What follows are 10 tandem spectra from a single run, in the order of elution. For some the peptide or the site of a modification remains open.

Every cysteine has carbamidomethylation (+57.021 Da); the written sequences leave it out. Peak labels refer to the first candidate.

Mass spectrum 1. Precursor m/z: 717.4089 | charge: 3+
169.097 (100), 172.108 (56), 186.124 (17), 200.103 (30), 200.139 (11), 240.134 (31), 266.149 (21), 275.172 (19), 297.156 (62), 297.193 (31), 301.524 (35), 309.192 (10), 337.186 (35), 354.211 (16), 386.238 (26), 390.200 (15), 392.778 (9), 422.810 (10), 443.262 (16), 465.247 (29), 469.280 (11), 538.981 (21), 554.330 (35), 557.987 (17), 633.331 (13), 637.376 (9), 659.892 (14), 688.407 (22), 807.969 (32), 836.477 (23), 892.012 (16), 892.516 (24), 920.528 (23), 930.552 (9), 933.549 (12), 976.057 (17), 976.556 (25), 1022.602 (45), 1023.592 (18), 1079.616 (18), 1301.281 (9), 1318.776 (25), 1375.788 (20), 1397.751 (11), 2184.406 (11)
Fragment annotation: none made
Call: no confident match
Measured neutral mass: 2149.205 Da

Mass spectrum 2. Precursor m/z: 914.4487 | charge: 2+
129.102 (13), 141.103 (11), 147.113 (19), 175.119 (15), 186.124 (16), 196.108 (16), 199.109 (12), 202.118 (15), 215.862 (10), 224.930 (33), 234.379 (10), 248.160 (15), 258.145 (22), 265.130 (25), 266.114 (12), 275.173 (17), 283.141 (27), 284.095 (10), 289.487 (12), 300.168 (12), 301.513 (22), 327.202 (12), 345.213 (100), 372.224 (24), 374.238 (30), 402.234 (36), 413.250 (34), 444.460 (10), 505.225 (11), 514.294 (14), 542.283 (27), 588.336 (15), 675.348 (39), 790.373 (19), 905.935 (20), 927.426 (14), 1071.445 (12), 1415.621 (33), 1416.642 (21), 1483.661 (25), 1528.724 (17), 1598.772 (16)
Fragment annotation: none made
Call: not identified
Measured neutral mass: 1826.883 Da

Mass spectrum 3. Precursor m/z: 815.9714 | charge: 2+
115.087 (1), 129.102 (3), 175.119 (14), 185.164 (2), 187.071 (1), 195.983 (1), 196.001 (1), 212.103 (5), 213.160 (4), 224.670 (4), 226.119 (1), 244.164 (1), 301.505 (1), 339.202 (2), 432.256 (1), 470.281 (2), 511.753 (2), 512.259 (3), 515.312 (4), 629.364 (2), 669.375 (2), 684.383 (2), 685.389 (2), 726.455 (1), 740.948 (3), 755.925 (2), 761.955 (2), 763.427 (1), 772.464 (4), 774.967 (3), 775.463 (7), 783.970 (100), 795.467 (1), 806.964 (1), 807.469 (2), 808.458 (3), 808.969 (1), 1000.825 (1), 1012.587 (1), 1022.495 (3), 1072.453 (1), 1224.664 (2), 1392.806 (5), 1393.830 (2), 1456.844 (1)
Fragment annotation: none made
Call: not identified
Measured neutral mass: 1629.928 Da

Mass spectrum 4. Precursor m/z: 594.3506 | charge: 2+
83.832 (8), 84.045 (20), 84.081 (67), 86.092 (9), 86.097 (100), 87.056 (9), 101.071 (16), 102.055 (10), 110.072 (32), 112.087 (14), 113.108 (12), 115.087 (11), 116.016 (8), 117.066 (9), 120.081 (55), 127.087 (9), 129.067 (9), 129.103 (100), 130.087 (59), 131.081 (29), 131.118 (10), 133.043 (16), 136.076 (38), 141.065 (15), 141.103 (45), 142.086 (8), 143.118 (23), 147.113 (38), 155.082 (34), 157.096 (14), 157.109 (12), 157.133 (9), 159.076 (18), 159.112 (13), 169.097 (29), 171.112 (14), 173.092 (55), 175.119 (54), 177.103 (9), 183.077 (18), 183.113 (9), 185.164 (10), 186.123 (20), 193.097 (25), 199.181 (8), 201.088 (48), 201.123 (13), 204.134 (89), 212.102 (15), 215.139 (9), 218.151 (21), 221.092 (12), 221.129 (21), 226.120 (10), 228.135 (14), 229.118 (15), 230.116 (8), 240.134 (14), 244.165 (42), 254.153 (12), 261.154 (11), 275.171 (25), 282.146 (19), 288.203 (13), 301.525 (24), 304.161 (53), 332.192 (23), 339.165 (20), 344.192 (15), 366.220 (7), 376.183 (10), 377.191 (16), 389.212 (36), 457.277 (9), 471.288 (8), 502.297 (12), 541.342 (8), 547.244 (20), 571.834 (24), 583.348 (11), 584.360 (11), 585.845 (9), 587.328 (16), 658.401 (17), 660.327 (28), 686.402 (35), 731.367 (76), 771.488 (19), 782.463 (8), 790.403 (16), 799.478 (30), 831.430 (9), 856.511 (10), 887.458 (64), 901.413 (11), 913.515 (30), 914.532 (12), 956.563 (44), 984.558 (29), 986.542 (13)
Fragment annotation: none made
Call: unknown
Measured neutral mass: 1186.687 Da

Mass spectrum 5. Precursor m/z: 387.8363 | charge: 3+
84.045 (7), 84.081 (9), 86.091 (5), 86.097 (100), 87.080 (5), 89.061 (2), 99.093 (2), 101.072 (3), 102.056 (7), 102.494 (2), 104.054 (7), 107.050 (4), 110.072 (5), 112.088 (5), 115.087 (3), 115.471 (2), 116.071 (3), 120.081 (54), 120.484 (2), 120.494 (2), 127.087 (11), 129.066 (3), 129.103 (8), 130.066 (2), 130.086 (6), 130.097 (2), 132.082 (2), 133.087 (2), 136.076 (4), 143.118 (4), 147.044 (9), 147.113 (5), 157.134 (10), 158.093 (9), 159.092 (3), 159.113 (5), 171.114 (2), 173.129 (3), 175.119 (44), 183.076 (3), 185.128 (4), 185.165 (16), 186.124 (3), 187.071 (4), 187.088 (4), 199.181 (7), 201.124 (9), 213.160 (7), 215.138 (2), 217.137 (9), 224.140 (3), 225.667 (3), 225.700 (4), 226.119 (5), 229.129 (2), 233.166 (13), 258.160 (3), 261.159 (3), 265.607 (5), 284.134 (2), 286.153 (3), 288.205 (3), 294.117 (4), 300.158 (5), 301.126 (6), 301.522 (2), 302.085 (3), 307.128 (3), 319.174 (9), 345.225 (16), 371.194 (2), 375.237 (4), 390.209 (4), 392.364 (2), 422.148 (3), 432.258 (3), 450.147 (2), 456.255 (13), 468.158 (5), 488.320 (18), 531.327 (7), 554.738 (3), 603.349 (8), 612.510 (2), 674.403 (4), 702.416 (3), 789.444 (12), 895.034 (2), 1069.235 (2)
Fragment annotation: none made
Call: unassigned
Measured neutral mass: 1160.487 Da

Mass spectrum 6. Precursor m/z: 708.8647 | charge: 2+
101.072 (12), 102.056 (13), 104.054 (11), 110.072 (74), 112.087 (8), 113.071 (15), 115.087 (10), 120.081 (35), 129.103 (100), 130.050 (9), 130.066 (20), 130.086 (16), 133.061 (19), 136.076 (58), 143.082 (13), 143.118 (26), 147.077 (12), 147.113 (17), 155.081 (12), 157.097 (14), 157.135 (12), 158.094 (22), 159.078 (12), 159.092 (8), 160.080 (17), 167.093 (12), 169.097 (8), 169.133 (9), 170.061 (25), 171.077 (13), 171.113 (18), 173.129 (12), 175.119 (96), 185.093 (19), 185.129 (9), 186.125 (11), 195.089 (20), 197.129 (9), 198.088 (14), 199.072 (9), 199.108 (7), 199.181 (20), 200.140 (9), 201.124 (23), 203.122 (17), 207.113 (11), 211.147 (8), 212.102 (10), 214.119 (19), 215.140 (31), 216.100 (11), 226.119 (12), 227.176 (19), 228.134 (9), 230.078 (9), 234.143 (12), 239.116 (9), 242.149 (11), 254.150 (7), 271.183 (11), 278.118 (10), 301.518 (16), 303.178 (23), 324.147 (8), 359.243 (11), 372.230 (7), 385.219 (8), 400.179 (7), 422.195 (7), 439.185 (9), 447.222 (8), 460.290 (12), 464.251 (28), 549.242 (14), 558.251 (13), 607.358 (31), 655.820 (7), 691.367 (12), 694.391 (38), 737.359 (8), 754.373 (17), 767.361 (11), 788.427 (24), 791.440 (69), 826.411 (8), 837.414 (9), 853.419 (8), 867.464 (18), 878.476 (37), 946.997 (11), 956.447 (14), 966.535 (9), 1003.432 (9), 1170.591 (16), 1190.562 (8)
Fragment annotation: none made
Call: unassigned
Measured neutral mass: 1415.715 Da

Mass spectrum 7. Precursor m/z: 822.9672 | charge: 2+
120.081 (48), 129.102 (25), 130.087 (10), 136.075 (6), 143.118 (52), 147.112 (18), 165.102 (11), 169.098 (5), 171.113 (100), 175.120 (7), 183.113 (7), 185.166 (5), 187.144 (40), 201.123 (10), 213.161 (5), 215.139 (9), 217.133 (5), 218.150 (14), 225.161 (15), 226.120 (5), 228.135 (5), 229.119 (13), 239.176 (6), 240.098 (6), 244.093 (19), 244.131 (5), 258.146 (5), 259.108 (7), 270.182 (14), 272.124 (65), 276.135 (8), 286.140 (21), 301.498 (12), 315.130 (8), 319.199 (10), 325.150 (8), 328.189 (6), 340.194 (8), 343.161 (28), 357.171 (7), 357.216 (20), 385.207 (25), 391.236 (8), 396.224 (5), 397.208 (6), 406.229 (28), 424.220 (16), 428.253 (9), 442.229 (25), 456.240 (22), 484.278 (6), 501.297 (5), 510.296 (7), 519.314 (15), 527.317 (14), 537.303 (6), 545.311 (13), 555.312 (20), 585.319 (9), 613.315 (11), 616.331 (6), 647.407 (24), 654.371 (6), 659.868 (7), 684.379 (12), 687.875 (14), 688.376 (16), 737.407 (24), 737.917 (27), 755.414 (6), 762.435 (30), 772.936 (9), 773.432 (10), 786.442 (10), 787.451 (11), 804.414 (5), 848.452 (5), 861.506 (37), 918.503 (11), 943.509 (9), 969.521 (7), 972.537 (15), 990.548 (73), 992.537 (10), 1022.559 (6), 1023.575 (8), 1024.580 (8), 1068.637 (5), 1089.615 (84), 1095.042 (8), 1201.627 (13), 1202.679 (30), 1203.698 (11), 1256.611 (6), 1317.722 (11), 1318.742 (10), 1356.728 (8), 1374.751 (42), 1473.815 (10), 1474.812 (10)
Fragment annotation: none made
Call: none found
Measured neutral mass: 1643.920 Da

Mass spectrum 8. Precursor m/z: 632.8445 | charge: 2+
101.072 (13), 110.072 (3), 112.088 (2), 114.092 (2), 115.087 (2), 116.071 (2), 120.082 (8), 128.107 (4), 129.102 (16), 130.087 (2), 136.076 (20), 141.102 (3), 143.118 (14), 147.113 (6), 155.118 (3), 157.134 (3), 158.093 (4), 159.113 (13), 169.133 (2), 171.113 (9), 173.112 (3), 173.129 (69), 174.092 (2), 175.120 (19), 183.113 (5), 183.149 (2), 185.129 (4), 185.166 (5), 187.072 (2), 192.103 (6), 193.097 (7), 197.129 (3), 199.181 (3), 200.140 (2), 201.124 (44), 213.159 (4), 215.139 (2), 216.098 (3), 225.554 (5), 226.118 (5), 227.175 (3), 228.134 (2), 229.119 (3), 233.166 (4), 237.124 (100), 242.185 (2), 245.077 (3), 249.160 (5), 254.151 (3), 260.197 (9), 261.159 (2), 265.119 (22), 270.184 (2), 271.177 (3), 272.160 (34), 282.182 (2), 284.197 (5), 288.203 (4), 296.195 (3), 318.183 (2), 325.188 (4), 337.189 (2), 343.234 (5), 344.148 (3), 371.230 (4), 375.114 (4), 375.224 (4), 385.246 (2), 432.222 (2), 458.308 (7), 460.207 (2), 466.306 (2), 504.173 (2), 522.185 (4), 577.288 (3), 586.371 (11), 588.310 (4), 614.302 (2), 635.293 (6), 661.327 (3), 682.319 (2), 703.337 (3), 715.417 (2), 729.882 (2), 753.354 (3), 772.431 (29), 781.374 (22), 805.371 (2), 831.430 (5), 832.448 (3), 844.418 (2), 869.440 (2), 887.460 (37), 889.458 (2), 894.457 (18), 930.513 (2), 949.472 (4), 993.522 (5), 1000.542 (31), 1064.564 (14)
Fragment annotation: none made
Call: unidentified
Measured neutral mass: 1263.674 Da

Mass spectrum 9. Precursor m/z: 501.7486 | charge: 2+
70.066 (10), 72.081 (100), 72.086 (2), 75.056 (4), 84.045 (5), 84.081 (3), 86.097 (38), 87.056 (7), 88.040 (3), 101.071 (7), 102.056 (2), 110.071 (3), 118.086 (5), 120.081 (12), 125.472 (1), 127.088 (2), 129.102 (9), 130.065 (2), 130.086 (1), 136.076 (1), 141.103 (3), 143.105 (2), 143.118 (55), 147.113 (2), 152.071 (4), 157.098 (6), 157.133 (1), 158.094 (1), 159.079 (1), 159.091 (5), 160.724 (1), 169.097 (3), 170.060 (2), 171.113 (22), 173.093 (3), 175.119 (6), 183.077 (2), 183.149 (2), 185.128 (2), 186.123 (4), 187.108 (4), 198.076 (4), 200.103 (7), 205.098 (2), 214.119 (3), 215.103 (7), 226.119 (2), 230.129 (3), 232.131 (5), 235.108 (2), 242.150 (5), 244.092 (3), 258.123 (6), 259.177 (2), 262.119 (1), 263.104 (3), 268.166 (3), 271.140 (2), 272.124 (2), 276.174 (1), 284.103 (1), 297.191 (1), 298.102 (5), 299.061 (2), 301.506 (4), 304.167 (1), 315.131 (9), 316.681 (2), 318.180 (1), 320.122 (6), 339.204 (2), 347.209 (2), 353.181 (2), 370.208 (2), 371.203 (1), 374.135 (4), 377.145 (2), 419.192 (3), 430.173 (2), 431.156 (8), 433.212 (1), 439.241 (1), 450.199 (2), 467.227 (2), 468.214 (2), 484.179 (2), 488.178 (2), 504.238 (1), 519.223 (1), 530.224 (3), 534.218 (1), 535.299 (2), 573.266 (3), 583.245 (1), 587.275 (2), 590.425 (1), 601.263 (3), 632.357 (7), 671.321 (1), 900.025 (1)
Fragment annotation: none made
Call: unassigned
Measured neutral mass: 1001.483 Da

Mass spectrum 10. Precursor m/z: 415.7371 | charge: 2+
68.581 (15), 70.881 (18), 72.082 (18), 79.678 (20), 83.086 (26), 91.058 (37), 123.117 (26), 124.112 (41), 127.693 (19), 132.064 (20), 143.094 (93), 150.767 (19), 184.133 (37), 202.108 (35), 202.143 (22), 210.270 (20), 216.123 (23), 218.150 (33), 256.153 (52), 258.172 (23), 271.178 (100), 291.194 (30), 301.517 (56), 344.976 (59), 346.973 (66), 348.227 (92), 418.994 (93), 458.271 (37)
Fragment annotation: none made
Call: unknown
Measured neutral mass: 829.460 Da

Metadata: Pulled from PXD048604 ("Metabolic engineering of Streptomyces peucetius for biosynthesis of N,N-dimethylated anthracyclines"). The sample was sourced from Streptomyces peucetius subsp. caesius. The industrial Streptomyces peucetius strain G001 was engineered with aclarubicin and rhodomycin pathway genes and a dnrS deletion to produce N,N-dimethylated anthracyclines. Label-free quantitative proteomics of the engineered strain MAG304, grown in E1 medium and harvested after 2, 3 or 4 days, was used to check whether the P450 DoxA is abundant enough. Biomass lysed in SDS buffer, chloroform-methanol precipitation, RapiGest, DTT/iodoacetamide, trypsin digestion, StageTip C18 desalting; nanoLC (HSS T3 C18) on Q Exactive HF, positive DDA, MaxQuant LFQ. The digest was prepared with trypsin. Precursors were fragmented using HCD; instrument: Q Exactive HF.